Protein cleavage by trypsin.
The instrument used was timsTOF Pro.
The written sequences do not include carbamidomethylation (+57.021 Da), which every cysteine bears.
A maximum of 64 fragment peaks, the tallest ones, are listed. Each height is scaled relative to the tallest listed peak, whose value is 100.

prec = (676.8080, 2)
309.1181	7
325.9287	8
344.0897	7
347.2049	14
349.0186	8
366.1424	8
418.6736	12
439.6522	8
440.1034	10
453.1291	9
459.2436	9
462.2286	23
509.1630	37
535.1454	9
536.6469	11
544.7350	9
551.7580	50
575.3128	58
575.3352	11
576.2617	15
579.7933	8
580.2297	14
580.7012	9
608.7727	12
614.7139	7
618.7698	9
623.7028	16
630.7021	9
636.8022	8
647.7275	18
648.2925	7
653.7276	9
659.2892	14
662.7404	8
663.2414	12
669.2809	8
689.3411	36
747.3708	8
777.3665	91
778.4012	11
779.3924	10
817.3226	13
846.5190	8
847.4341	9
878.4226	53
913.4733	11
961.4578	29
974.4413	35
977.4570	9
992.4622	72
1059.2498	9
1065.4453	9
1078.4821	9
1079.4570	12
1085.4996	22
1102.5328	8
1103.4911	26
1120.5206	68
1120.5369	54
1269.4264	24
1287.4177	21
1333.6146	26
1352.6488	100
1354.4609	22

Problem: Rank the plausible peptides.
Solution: TMQNTSDVETAR
Confidence: near certain, 99%

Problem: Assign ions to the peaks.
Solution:
347.2049  y3
551.7580  y10-H2O²⁺
575.3128  y5
777.3665  y7
878.4226  y8
974.4413  y9-H2O
992.4622  y9
1103.4911  y10-NH3
1120.5206  y10

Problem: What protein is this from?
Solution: Catenin beta-1-like (LOC113060111, A0A6P6LM51, Carassius auratus), residues 200 to 211 (shared; other genes: 31).